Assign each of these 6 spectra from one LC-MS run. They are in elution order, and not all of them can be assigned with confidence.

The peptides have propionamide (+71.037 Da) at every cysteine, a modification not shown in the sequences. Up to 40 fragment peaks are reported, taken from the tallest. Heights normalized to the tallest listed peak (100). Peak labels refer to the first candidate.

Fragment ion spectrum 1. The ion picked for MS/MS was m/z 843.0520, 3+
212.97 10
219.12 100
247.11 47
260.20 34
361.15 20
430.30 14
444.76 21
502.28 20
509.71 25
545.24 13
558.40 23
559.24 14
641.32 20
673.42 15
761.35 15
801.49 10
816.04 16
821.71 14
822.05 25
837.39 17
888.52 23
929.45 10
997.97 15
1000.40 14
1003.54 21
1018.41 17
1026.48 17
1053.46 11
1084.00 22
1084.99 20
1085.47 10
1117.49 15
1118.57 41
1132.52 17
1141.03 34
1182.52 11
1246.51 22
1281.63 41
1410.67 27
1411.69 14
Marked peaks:
y2 260.20
y4 430.30
y5 558.40
y6 673.42
y7 801.49
y8 888.52
y8^2 444.76
y9 1003.54
y9^2 502.28
y10 1118.57
y11 1281.63
y11^2 641.32
y12 1410.67
y16^2 929.45
y17^2 997.97
y18^2 1026.48
y19^2 1084.00
y20^2 1141.03
b2 247.11
b3 361.15
b9 1018.41
b9^2 509.71
b10^2 559.24
b11 1246.51
y20-NH3^2 1132.52
b9-H2O 1000.40
b21-NH3^2 1182.52
a2 219.12
p-NH3^3 837.39
Candidates, best first:
#1 M[Oxidation]VNN[Deamidated]GHSFNVEYDDSQDKAVLK, 0.98
Calculated mass: 2526.1333 Da
Intensity explained: 81%
Species: Bos taurus

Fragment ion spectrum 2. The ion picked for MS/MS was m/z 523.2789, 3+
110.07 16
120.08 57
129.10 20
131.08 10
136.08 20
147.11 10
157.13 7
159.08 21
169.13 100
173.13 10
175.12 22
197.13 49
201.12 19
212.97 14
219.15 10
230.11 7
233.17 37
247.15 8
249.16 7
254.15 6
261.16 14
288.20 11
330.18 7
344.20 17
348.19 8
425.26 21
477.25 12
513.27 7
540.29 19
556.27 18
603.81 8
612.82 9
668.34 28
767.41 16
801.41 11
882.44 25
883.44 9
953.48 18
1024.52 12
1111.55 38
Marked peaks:
y1 175.12
y2 288.20
y3 425.26
y4 540.29
y5 668.34
y6 767.41
y7 882.44
y8 953.48
y8^2 477.25
y9 1024.52
y10 1111.55
y10^2 556.27
y11^2 612.82
b2 197.13
b3 344.20
b8 801.41
y11-H2O^2 603.81
a2 169.13
int. SA-CO 131.08
int. SA 159.08
int. LS-CO 173.13
int. LS 201.12
int. VF-CO 219.15
int. SAA 230.11
int. FL-CO 233.17
int. VF 247.15
int. FL 261.16
int. FLS-H2O 330.18
int. FLS 348.19
imm H 110.07
imm F 120.08
Candidates, best first:
#1 PVFLSAADVQDHLR, 0.99
Calculated mass: 1566.8154 Da
Intensity explained: 87%
Species: Bos taurus

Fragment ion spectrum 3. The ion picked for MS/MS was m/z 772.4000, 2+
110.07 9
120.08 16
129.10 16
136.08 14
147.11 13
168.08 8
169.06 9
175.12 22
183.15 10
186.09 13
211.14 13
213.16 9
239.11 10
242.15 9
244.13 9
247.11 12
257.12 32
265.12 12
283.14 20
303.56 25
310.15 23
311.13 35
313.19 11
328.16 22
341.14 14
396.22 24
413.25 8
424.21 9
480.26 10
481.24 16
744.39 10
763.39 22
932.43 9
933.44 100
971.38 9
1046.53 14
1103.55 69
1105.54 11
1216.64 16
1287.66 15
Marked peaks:
y1 175.12
y7 933.44
y8 1046.53
y9 1103.55
y10 1216.64
y11 1287.66
b2 186.09
b3 257.12
b4 328.16
b2-H2O 168.08
b2-NH3 169.06
b3-H2O 239.11
b4-H2O 310.15
b4-NH3 311.13
b5-NH3 424.21
b6-H2O 480.26
b6-NH3 481.24
p-H2O^2 763.39
int. AIG 242.15
int. GAAI 313.19
imm F 120.08
imm Y 136.08
Candidates, best first:
#1 QGAAIGIP[Oxidation]YFTAYR, 0.70

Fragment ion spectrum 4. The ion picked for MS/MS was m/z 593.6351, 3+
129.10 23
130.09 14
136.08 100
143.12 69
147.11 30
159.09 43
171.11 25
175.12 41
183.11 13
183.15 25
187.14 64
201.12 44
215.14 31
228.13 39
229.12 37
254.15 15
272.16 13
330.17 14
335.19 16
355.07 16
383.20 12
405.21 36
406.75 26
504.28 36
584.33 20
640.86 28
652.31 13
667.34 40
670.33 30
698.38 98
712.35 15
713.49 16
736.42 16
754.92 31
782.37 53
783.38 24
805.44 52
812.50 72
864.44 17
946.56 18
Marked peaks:
y1 175.12
y3 405.21
y4 504.28
y5 667.34
y6 782.37
b2 215.14
b6-H2O 652.31
a2 187.14
int. TLD 330.17
imm Y 136.08
imm W 159.09
Candidates, best first:
#1 ITWPN[Deamidated]GLTLDYVTER, 0.90
Calculated mass: 1777.8887 Da
Intensity explained: 36%
Species: Bos taurus

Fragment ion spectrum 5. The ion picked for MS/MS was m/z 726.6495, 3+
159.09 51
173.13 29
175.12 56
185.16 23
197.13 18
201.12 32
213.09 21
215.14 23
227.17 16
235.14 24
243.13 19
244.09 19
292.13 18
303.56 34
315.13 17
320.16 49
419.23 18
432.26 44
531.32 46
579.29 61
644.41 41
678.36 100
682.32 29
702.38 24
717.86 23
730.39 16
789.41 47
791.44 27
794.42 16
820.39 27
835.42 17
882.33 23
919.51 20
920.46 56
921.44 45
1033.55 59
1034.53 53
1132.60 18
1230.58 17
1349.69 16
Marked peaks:
y1 175.12
y4 579.29
y5 678.36
y6 791.44
y7 919.51
y8 1034.53
b2 292.13
b7 882.33
int. NEA 315.13
imm W 159.09
Candidates, best first:
#1 YQNEAM[Oxidation]EMMDQIVSW[Dioxidation]VR, 0.70
#2 YQNEAMEMM[Oxidation]DQIVSW[Dioxidation]VR, 0.10
#3 YQNEAMEM[Oxidation]MDQIVSW[Dioxidation]VR, 0.05
Species: Bos taurus

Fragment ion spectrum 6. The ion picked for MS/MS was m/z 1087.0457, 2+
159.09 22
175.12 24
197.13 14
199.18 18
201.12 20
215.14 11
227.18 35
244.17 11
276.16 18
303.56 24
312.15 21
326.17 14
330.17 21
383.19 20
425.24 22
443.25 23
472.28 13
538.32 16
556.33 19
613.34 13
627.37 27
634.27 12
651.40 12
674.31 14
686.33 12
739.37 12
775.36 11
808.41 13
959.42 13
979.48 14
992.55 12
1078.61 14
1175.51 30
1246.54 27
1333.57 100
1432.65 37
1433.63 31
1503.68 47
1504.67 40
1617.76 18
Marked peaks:
y1 175.12
y2 276.16
y7 959.42
y9 1175.51
y10 1246.54
y11 1333.57
y12 1432.65
y13 1503.68
b2 227.18
b5 556.33
b5-H2O 538.32
b6-H2O 651.40
a2 199.18
int. IS 201.12
int. ISE-H2O 312.15
int. ISE 330.17
int. LISE 443.25
Candidates, best first:
#1 LLISEIAVSASEFMFEETR picked at isotope +1, 0.99
Calculated mass: 2171.0820 Da
Intensity explained: 55%
Species: Bos taurus

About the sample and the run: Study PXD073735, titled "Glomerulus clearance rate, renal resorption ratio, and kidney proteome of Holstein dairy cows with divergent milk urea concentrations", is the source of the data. Sample origin: Bos taurus. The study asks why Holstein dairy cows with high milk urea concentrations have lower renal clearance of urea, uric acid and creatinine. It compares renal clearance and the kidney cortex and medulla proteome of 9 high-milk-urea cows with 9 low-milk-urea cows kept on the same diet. Conditions of this sample: strain: German Holstein; material: kidney cortex and medulla; medium: total mixed ration, 15% crude protein. Proteins were proteolysed with trypsin. Measurements were performed with Q Exactive HF as the instrument.